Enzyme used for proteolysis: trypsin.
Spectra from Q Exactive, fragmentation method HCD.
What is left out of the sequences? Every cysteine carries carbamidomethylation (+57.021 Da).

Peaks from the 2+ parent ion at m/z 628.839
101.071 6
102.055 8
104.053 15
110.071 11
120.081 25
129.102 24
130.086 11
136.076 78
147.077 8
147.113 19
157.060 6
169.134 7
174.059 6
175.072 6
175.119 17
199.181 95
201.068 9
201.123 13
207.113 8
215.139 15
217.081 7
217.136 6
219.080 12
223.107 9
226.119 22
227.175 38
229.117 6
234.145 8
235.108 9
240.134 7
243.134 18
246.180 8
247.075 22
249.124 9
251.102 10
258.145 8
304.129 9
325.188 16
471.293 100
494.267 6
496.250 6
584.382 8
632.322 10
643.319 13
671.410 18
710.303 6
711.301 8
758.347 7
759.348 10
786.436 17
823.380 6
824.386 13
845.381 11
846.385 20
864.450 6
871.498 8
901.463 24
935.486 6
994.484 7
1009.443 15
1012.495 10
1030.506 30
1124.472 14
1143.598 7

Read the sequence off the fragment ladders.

From precursor m/z 628.839 and charge 2+, the neutral mass comes to 1255.663 Da.

The y series is read from the C-terminus and starts from water plus a proton (19.018):
y1 147.113: +128.095 = K
y2 246.180: +99.067 = V
y4 471.293: +225.113 = tentatively P + Q, order unknown
y5 584.382: +113.089 = L/I
y6 671.410: +87.028 = S
y7 786.436: +115.026 = a gap consistent with D
y8 901.463: +115.027 = D
y9 1030.506: +129.043 = E
y10 1143.598: +113.092 = L/I
Subtract the last y ion from the whole peptide (MH+): 113.07 = L/I

Sequence with mass gaps: LLED(115.026 Da)SL(225.113 Da)VK. L = Leu or Ile.

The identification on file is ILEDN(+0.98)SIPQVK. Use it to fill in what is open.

N(+0.98) weighs 115.027, for the gap of 115.026.
PQ weighs 225.111, for the gap of 225.113.
Calculated mass 1255.666 Da; observed 1255.663 Da.

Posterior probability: 99%
Explained peaks: 471.293 y4 | 199.181 a2 | 227.175 b2 | 1030.506 y9 | 901.463 y8 | 129.102 y1-H2O | 147.113 y1 | 671.410 y6 | 786.436 y7 | 325.188 internal-PQV | 130.086 y1-NH3 | 1012.495 y9-H2O | 102.055 imm(E) | 246.180 y2 | 584.382 y5 | 1143.598 y10 | 101.071 imm(Q)